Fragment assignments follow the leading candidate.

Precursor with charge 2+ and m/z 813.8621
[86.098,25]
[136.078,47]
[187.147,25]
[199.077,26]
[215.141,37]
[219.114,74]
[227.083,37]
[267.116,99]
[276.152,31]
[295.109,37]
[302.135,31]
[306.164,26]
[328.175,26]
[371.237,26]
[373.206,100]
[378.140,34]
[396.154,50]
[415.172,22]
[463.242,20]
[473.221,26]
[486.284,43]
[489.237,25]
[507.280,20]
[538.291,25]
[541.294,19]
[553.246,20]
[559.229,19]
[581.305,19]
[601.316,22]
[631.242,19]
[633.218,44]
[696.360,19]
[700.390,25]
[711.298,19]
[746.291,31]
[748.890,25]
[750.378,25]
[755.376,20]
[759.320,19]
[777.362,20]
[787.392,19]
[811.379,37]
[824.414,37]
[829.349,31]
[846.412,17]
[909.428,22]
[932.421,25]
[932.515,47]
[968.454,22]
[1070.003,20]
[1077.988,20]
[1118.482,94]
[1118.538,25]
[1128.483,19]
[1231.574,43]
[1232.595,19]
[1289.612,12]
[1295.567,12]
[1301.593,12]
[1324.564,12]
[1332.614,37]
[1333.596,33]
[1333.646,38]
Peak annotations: {"276.152": "y2", "373.206": "y3", "486.284": "y4", "601.316": "y5", "787.392": "y6", "1118.482": "y9", "1231.574": "y10", "1332.614": "y11", "295.109": "b2", "396.154": "b3", "711.298": "b6", "378.140": "b3-H2O", "267.116": "a2", "86.098": "immonium L/I", "136.078": "immonium Y"}
Likeliest peptide: YMTISDEWDIPEK (0.99)
Mods: none
Calculated monoisotopic mass: 1625.7283 Da
Error: -11.5 ppm
Backbone bonds with an ion: 9 of 12
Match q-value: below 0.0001
Protein match: Eukaryotic translation initiation factor 3 subunit B (EIF3B, P55884)
Location: 272-284

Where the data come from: This sample is of Homo sapiens origin. Experimental condition: strain: 201B7 induced pluripotent stem cell line (passage 32); material: cell lysate tryptic digest. For digestion, trypsin was used. The instrument was TripleTOF 5600.